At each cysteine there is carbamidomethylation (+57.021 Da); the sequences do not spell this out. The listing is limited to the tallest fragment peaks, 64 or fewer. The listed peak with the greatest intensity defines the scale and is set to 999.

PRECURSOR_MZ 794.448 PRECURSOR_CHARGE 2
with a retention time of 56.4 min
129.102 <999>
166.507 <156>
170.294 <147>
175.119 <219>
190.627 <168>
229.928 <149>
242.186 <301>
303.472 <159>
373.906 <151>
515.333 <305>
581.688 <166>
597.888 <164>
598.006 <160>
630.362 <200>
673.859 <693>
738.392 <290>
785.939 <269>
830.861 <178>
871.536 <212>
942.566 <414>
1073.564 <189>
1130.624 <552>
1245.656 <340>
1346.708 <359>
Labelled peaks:
y1 175.119
y4 515.333
y5 630.362
y7 871.536
y8 942.566
y10 1130.624
y11 1245.656
y12 1346.708
y12^2 673.859
b2 242.186
b10 1073.564
prec-NH3^2 785.939
First choice: LKTDGMALKDQLVR (prob. 0.99)
PTMs: none; Molecular formula: C68H122N20O21S; Theoretical neutral mass: 1586.8814 Da; Intensity explained: 58%; Backbone bonds with an ion: 8 of 13; From protein: YtxH domain-containing protein (BATR1942_02625, A0ABM5LUE9); Neutral mass: 1586.881 Da; Residues the ladder does not order: L1-K2, G5-M6, L8-K9, Q11-V13

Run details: Sample: Bacillus atrophaeus ATCC 9372. Conditions of this sample: strain: ATCC 9372; material: spores; extract: SDS-PAGE single band, trypsin digest. The sample was digested using trypsin. The mass spectrometer was Q Exactive HF.